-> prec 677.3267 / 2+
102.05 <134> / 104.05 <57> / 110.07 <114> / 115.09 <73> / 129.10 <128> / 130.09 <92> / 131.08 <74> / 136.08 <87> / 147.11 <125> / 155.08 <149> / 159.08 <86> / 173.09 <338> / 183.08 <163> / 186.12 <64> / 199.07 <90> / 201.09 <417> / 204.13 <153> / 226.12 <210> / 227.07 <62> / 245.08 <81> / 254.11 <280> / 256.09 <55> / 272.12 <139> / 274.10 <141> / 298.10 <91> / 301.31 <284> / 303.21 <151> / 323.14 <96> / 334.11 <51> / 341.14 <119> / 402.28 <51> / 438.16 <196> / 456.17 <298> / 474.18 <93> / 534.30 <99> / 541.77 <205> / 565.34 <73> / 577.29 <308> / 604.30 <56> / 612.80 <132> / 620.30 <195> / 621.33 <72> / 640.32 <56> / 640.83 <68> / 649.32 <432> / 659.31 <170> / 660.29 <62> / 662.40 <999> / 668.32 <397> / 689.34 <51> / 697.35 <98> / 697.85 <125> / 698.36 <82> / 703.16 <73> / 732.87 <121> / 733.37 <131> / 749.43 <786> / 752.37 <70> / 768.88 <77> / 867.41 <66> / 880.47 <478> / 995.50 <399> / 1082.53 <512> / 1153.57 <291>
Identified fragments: 147.11: y1, 303.21: y2, 402.28: y3, 565.34: y4, 662.40: y5, 749.43: y6, 880.47: y7, 995.50: y8, 1082.53: y9, 541.77: y9^2, 1153.57: y10, 577.29: y10^2, 612.80: y11^2, 201.09: b2, 272.12: b3, 474.18: b5, 129.10: y1-H2O, 130.09: y1-NH3, 183.08: b2-H2O, 254.11: b3-H2O, 341.14: b4-H2O, 456.17: b5-H2O, 102.05: a1, 173.09: a2, 668.32: precursor-H2O^2, 131.08: AS-CO internal, 159.08: AS internal, 256.09: ASD-H2O internal, 274.10: ASD internal, 334.11: SDM internal, 104.05: Imm-M, 136.08: Imm-Y
Suggested sequence: EAASDMSPYVRK
Certainty: 0.99
PTMs: none
Elemental formula: C57H92N16O20S
Calculated monoisotopic mass: 1352.6395 Da
Backbone bonds with an ion: 11 of 11
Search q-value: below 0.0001
Protein: AP-3 complex subunit beta-2 (Ap3b2, Q9JME5)
Precursor neutral mass: 1352.639 Da

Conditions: Species: Mus musculus. Protease for the digest: trypsin. Spectra from Q Exactive HF, fragmentation method HCD.